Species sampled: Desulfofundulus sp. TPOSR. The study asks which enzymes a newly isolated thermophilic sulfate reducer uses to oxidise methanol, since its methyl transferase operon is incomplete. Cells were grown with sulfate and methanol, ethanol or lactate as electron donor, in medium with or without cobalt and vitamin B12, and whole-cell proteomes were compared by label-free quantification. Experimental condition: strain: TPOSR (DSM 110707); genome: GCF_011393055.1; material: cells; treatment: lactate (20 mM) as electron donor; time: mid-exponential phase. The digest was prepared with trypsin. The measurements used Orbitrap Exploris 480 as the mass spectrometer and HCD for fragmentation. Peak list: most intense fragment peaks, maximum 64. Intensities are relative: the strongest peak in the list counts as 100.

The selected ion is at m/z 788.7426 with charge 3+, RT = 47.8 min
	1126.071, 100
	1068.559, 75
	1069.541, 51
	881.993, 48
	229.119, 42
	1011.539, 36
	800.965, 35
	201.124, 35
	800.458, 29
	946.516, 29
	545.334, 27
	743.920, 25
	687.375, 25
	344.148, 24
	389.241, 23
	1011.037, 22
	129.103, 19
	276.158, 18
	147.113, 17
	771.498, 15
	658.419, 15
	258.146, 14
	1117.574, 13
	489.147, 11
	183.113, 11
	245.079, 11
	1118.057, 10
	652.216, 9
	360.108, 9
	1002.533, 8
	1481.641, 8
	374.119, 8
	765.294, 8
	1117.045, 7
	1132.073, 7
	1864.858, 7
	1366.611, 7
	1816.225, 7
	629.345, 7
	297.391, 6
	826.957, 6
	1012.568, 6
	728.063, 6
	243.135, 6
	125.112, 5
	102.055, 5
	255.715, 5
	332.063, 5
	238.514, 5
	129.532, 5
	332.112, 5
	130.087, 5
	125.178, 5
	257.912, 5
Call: IDDEEYLIMREADILGVIEK, very high, 99%
Monoisotopic mass: 2363.1930 Da | Precursor error: +5.5 ppm | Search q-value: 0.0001 | Source protein: Co-chaperonin GroES (groES, A0A1M6E6F8) | Location: 77-96 | Neutral mass: 2363.206 Da
Labelled peaks:
ion	m/z
y19++	1126.071
y18++	1068.559
y15++	881.993
b2	229.119
y17++ iso1	1011.539
y14++ iso1	800.965
a2	201.124
y14++	800.458
y16++	946.516
y5	545.334
y13++	743.920
y12++	687.375
b3	344.148
y3	389.241
y17++	1011.037
y1-H2O	129.103
y2	276.158
y1	147.113
y7	771.498
y6	658.419
y2-H2O	258.146
internal DDEE	489.147
internal DE	245.079
internal DDE	360.108
y17-NH3++	1002.533
internal DEE	374.119
b6	765.294
y19-H2O++	1117.045
internal IE	243.135
immonium E	102.055
y1-NH3	130.087